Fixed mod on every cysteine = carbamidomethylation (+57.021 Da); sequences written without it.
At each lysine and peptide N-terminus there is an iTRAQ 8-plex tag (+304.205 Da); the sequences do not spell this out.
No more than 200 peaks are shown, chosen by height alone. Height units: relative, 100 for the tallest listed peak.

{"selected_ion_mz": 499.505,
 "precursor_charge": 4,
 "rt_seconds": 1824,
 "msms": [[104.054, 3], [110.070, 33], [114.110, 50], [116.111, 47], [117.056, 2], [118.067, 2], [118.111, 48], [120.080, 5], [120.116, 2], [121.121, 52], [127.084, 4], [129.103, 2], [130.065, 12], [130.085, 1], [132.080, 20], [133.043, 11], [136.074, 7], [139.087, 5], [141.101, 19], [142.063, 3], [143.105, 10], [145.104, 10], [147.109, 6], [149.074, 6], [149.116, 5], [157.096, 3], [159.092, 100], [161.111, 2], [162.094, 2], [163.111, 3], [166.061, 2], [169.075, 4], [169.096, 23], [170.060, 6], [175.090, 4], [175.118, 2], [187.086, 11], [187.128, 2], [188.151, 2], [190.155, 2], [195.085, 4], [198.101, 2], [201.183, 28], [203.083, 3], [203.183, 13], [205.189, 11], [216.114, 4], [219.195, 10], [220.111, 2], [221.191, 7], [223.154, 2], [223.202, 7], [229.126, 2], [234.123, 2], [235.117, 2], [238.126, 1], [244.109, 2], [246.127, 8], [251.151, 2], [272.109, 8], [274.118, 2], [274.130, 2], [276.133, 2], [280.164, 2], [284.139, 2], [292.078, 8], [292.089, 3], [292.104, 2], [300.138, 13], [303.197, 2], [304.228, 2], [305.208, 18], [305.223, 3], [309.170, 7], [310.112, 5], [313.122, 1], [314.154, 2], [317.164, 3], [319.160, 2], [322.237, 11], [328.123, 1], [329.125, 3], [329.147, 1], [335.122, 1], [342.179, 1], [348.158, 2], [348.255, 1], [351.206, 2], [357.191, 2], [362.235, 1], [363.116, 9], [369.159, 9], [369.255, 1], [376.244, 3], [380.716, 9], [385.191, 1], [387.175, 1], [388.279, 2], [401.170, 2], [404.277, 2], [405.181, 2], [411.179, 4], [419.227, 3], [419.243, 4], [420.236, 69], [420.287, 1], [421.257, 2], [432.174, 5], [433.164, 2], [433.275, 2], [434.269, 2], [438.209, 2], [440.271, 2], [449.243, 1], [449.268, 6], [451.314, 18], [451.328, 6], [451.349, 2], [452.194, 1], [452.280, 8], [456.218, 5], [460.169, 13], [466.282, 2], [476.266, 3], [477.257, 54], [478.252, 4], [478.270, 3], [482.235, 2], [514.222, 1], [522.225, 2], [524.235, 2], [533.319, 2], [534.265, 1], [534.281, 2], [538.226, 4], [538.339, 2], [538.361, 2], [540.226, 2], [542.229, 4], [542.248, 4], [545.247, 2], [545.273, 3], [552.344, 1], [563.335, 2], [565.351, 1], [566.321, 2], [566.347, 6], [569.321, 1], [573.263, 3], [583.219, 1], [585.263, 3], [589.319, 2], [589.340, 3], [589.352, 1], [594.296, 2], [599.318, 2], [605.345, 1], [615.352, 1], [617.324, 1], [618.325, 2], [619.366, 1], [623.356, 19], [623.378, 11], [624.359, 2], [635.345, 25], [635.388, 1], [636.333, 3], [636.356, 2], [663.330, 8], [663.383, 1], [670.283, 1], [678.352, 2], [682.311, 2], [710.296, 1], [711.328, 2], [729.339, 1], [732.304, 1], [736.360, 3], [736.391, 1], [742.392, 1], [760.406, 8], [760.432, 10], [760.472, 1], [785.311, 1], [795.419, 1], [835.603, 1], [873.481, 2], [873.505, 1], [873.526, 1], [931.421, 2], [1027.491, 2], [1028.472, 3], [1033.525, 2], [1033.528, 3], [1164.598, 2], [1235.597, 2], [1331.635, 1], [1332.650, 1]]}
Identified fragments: {"451.314": "y1 +K", "566.347": "y2 +D", "623.356": "y3 +G", "760.432": "y4 +H", "380.716": "y4 2+", "873.505": "y5 +I", "1033.528": "y6 +C", "1164.598": "y7 +M", "618.325": "y8 2+ +A", "1332.650": "y9 +P", "420.236": "b1 +D", "477.257": "b2 +G", "663.330": "b3 +W", "760.406": "b4 +P", "1235.597": "b8", "605.345": "y3-H2O", "742.392": "b4-H2O", "449.268": "a2", "635.345": "a3", "141.101": "int PA-CO", "169.096": "int PA", "175.090": "int AM-CO", "195.085": "int HG", "203.083": "int AM", "216.114": "int GW-CO", "223.154": "int IH-CO", "244.109": "int GW", "246.127": "int CI-CO", "251.151": "int IH", "274.118": "int CI", "284.139": "int WP", "292.078": "int MC", "300.138": "int PAM", "310.112": "int HGD", "363.116": "int AMC", "411.179": "int CIH", "460.169": "int PAMC", "104.054": "M immonium", "110.070": "H immonium", "133.043": "C(cam) immonium", "159.092": "W immonium", "114.110": "reporter", "116.111": "reporter", "118.111": "reporter", "120.116": "reporter", "121.121": "reporter", "624.359": "y3 isotope"}
Putative IDs:
- DGWPAMCIHGDK (prob. 0.99)
Elemental formula: C73[13C]14H135N23[15N]2O24S2
Monoisotopic mass: 1993.9964 Da
Cleavages seen: 11 of 11
Protein's organism: Felis catus
Observed mass: 1993.991 Da
Stretches of unproven order: none

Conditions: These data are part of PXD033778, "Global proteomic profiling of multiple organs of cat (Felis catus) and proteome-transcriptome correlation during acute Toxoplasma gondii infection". Organism: Felis catus. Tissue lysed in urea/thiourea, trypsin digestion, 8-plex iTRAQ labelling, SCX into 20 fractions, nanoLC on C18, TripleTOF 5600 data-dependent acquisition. Sample details: time: 7 days post-infection. The enzyme used for digestion was trypsin. MS instrument: TripleTOF 5600.